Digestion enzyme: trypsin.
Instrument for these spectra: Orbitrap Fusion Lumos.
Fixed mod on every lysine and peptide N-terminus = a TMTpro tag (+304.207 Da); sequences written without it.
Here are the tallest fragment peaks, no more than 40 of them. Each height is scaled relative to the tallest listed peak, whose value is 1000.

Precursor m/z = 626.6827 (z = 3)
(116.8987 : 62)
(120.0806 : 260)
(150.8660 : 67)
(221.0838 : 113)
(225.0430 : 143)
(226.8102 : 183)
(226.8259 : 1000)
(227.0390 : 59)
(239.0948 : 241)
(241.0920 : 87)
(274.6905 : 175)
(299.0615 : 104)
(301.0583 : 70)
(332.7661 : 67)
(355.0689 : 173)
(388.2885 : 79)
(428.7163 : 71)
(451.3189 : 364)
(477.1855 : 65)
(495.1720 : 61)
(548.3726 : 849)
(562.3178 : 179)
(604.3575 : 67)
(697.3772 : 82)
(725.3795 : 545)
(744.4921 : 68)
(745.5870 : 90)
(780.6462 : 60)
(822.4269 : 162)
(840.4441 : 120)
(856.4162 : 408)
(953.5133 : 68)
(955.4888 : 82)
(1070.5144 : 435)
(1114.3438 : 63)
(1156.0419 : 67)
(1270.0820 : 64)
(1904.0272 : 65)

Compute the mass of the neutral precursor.
Evaluating 3 × (m/z − 1.00728) gives 1877.026 Da.

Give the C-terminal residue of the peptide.
K, that is, lysine.

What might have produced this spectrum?
GAEYMVDFLPK
P(correct): 99%

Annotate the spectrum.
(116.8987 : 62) [?]
(120.0806 : 260) [imm F]
(150.8660 : 67) [?]
(221.0838 : 113) [?]
(225.0430 : 143) [?]
(226.8102 : 183) [?]
(226.8259 : 1000) [?]
(227.0390 : 59) [?]
(239.0948 : 241) [?]
(241.0920 : 87) [?]
(274.6905 : 175) [y2++]
(299.0615 : 104) [?]
(301.0583 : 70) [?]
(332.7661 : 67) [?]
(355.0689 : 173) [?]
(388.2885 : 79) [?]
(428.7163 : 71) [?]
(451.3189 : 364) [y1+]
(477.1855 : 65) [?]
(495.1720 : 61) [?]
(548.3726 : 849) [y2+]
(562.3178 : 179) [b3+]
(604.3575 : 67) [?]
(697.3772 : 82) [?]
(725.3795 : 545) [b4+]
(744.4921 : 68) [?]
(745.5870 : 90) [?]
(780.6462 : 60) [?]
(822.4269 : 162) [?]
(840.4441 : 120) [?]
(856.4162 : 408) [b5+]
(953.5133 : 68) [?]
(955.4888 : 82) [b6+]
(1070.5144 : 435) [b7+]
(1114.3438 : 63) [?]
(1156.0419 : 67) [?]
(1270.0820 : 64) [?]
(1904.0272 : 65) [?]

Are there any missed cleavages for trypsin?
No.

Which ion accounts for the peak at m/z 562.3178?
Peak m/z 562.3178 -> b3+: the first 3 residues (GAE), charge 1+.

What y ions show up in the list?
y1 and y2.